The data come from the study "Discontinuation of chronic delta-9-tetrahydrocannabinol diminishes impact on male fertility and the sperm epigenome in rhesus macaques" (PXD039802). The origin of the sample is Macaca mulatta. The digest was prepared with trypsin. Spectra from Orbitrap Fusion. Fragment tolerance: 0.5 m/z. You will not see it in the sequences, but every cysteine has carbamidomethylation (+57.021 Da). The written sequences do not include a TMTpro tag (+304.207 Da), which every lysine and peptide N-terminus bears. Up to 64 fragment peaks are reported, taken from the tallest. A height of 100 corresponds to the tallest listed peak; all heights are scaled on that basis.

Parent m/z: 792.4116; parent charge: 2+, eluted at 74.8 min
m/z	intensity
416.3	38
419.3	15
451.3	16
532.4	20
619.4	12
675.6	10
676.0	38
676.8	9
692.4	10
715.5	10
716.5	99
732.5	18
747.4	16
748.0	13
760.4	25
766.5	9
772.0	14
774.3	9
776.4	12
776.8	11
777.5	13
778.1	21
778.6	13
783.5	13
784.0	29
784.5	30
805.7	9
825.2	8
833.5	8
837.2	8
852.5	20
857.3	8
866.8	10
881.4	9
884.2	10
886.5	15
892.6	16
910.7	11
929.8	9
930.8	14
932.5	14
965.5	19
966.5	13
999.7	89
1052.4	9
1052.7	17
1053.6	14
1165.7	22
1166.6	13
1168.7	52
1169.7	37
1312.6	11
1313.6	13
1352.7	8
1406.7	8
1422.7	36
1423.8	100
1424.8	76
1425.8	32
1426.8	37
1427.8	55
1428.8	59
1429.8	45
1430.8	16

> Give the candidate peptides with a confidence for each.
NLSLCFEGSPR (prob. 99%)

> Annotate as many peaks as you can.
416.3 (y4), 692.4 (y6), 852.5 (y7), 965.5 (y8), 1165.7 (y10), 419.3 (b1), 532.4 (b2), 619.4 (b3), 732.5 (b4), 892.6 (b5), 1168.7 (b7), 1312.6 (b9), 715.5 (b4-NH3), 783.5 (precursor-H2O²⁺), 966.5 (y8 isotope), 1166.6 (y10 isotope), 1169.7 (b7 isotope)

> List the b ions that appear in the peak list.
b1, b2, b3, b4, b5, b7 and b9.

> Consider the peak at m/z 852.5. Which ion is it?
The peak at m/z 852.5 belongs to y7, i.e. the last 7 residues (CFEGSPR), charge 1+.

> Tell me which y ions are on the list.
y4, y6, y7, y8 and y10.

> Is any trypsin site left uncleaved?
No, none.